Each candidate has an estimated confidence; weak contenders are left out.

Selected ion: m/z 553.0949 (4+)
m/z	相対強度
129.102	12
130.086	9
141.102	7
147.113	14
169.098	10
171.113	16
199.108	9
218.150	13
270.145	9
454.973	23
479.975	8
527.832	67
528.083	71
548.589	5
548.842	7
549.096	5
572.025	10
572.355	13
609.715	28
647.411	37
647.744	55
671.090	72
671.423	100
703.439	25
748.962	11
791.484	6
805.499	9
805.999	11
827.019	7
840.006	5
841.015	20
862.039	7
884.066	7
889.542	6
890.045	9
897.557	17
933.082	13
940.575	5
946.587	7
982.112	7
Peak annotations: y1-H2O (129.10), y1-NH3 (130.09), y1 (147.11), a2 (171.11), b2 (199.11), y2 (218.15), b3 (270.15), y19++++ (527.83), y19++++ isotope (528.08), parent-H2O++++ (548.59), parent-NH3++++ (548.84), parent-NH3++++ isotope (549.10), y15+++ (572.03), y15+++ isotope (572.36), y16+++ (609.72), y17+++ (647.41), y17+++ isotope (647.74), y18+++ (671.09), y18+++ isotope (671.42), y19+++ (703.44)
Leading candidate: TPALIALRYQLQRGVVVLAK
ID confidence: 90%
Chemical formula: C102H177N29O25
Monoisotopic mass: 2208.3470 Da
Precursor mass error: +1.6 ppm
Bond coverage: 7 of 19
Neutral mass: 2208.350 Da
Order taken from the database: A6-L18

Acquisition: Sampled organism(s): Homo sapiens. The protease here was trypsin. Ion dissociation was performed by HCD.